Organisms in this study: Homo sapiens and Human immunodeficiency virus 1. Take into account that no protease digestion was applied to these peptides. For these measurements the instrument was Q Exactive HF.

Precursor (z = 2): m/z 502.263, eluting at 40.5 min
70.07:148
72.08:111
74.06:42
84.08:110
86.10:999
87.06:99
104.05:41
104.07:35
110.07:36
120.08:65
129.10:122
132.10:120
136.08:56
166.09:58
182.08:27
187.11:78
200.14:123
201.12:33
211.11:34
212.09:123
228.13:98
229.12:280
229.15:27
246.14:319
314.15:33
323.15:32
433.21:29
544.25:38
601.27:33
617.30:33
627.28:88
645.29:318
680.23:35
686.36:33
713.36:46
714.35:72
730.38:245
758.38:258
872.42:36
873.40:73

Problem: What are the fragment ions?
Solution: {"132.10": "y(1) +L", "246.14": "y(2) +N", "544.25": "b(5)", "645.29": "b(6) +T", "323.15": "b(6) 2+", "758.38": "b(7) +I", "872.42": "b(8) +N", "228.13": "y(2)-H2O", "229.12": "y(2)-NH3", "627.28": "b(6)-H2O", "314.15": "b(6)-H2O 2+", "617.30": "a(6)", "730.38": "a(7)", "74.06": "imm T", "86.10": "imm L/I", "87.06": "imm N"}

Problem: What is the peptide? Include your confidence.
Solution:
1) SARDNTINL | secure